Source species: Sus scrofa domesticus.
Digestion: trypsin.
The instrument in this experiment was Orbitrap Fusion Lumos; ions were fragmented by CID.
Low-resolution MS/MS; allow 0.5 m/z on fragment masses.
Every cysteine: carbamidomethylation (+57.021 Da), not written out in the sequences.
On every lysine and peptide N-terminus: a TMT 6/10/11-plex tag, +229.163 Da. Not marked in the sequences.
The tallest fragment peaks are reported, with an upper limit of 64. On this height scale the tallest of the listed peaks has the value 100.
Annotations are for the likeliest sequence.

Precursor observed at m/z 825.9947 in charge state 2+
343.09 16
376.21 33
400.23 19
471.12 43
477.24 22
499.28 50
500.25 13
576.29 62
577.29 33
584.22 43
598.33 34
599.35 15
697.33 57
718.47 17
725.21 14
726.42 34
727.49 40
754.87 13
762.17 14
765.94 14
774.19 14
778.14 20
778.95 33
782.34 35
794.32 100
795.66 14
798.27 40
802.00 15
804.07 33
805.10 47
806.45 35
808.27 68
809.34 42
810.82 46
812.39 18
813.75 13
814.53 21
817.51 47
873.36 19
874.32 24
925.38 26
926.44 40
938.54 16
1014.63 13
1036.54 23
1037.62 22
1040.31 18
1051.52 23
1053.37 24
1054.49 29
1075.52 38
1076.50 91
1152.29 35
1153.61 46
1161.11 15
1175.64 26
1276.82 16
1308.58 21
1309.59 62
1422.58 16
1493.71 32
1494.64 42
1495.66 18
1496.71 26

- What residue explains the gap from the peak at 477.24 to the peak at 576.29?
  The difference is 99.05, which corresponds to valine (V), residue mass 99.07.

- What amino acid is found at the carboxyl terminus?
  That is lysine (K).

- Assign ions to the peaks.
  376.21 → y(1)
477.24 → y(2)
576.29 → y(3)
925.38 → y(6)
1053.37 → y(7)
1308.58 → y(10)
343.09 → b(1)
400.23 → b(2)
499.28 → b(3)
598.33 → b(4)
726.42 → b(5)
873.36 → b(6)
1075.52 → b(8)
1036.54 → y(7)-NH3
500.25 → b(3) isotope
599.35 → b(4) isotope

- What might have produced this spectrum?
  IGVVQFSDVTK
Certainty: secure, 99%

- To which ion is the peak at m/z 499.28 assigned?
  Peak m/z 499.28 -> b(3): the first 3 residues (IGV), charge 1+.

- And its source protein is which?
  Collagen alpha-5(VI) chain (COL6A5, A0A8D1H7U8), residues 662 to 672 (other genes whose proteins hold it: 12).